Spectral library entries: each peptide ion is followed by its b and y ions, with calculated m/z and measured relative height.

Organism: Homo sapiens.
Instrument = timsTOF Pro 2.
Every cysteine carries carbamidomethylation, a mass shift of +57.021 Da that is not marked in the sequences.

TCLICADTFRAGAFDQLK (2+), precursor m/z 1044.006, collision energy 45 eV
{375.170, 100%} <b3>
{388.255, 57%} <y3>
{778.409, 52%} <y7>
{834.348, 61%} <b7>
{849.446, 32%} <y8>
{1599.758, 41%} <y14>

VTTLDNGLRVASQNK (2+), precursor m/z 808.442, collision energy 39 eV
{261.156, 100%} <y2>
{476.246, 98%} <y4>
{530.282, 92%} <b5>
{646.352, 52%} <y6>
{701.346, 95%} <b7>
{915.537, 66%} <y8>
{972.559, 85%} <y9>
{1086.601, 50%} <y10>
{1140.637, 55%} <b11>
{1201.628, 89%} <y11>
{1227.669, 35%} <b12>
{1355.728, 62%} <b13>

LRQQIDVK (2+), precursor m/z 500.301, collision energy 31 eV
{246.181, 74%} <y2>
{361.208, 65%} <y3>
{526.310, 62%} <b4>
{639.394, 75%} <b5>
{754.421, 89%} <b6>
{853.489, 100%} <b7>

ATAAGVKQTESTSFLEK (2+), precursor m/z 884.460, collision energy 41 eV
{389.239, 95%} <y3>
{599.351, 100%} <b7>
{623.340, 51%} <y5>
{727.410, 40%} <b8>
{811.420, 62%} <y7>
{828.457, 62%} <b9>
{1041.510, 33%} <y9>
{1169.568, 43%} <y10>
{1297.663, 85%} <y11>
{1396.732, 26%} <y12>
{1453.753, 82%} <y13>
{1492.764, 61%} <b15>

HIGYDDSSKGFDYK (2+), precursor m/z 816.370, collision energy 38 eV
{310.176, 96%} <y2>
{471.235, 38%} <b4>
{629.293, 100%} <y5>
{701.289, 50%} <b6>
{788.321, 29%} <b7>
{931.452, 45%} <y8>
{1046.479, 32%} <y9>
{1161.506, 44%} <y10>
{1207.538, 57%} <b11>
{1322.565, 45%} <b12>
{1381.591, 54%} <y12>
{1494.675, 42%} <y13>

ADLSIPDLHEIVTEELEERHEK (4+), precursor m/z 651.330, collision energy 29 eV
{300.155, 73%} <b3>
{387.187, 60%} <b4>
{413.214, 91%} <y3>
{597.324, 66%} <b6>
{652.348, 100%} <b12++>
{756.389, 48%} <y12++>
{888.457, 43%} <b16++>
{889.439, 55%} <y14++>
{940.485, 25%} <y7>
{1052.021, 39%} <y17++>
{1069.527, 11%} <y8>